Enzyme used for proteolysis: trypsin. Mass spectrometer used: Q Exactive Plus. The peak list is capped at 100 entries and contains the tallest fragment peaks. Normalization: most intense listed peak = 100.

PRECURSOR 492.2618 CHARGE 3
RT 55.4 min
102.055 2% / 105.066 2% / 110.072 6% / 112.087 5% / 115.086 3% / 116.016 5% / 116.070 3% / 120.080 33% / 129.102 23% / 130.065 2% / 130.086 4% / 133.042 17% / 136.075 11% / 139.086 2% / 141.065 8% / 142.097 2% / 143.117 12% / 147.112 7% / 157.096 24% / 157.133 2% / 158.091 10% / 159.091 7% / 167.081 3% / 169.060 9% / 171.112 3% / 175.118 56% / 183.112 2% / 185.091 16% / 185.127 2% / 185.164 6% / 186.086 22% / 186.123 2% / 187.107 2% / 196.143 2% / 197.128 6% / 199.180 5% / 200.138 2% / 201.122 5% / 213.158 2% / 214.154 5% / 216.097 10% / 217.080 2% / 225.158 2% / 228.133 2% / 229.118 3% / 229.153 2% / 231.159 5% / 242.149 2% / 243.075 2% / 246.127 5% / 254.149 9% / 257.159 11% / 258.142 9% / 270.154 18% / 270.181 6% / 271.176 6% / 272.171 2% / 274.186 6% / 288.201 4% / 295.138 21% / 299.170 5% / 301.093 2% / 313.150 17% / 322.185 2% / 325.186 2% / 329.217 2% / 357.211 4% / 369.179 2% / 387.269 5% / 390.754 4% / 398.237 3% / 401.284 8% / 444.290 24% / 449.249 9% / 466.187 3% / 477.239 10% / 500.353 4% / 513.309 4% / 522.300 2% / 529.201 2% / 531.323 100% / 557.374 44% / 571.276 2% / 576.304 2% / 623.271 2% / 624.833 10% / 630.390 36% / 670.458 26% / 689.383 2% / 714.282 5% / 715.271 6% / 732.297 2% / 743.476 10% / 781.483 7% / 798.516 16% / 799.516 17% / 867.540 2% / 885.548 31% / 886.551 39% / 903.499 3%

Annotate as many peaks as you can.
112.087 imm. R-NH3, 133.042 imm. C(cam), 158.091 a2, 169.060 b2-NH3, 175.118 y1, 186.086 b2, 257.159 y2-NH3, 258.142 internal SGL, 270.181 internal GLV, 271.176 a3, 274.186 y2, 299.170 b3, 357.211 internal LVSG, 387.269 y3, 444.290 y4, 513.309 y5-H2O, 531.323 y5, 630.390 y6, 714.282 b7-H2O, 715.271 b7-NH3, 732.297 b7, 743.476 y7, 903.499 y8

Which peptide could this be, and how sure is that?
ANLDGTC(cam)LVSGLVR (prob. 0.99)

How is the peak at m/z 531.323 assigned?
You are looking at y5 at m/z 531.323, which corresponds to the last 5 residues (SGLVR), charge 1+.

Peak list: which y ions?
y1, y2, y3, y4, y5, y6, y7 and y8.

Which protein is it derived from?
Uncharacterized protein (PTTT1_LOCUS22169, A0A8J9X2B5), residues 75 to 88.

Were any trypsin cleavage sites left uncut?
No missed cleavages.